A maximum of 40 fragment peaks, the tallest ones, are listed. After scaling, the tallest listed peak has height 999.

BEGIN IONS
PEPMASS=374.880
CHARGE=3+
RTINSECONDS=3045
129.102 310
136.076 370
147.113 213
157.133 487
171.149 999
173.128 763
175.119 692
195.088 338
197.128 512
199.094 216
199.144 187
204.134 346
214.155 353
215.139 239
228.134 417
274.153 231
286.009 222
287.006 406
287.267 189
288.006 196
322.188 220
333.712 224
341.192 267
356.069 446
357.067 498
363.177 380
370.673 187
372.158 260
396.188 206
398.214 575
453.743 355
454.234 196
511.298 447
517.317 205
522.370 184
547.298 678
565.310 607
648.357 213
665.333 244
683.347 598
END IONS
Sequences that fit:
  VVQLGDLGHGK (0.99)
PTMs: none
Molecular formula: C49H83N15O15
Monoisotopic mass: 1121.6193 Da
Matched intensity: 32%
Bonds covered: 7 of 10
Measured neutral mass: 1121.618 Da
Order not fixed by the main ion series: Q3-L4, G5-D6
Fragment matches: [(171.15, "a2"), (683.35, "y7"), (398.21, "y4"), (511.30, "y5"), (453.74, "y9-H2O++"), (204.13, "y2"), (129.10, "y1-H2O"), (341.19, "y3"), (665.33, "y7-H2O"), (147.11, "y1"), (454.23, "y9-NH3++"), (199.14, "b2")]

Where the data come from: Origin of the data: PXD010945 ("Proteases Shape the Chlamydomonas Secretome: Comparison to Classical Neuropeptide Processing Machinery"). The origin of the sample is Chlamydomonas reinhardtii. Experimental condition: material: soluble secretome of mating gametes; extract: SDS-PAGE gel slice, tryptic digest. The protein sample was treated with trypsin for digestion. Acquired on Orbitrap Fusion.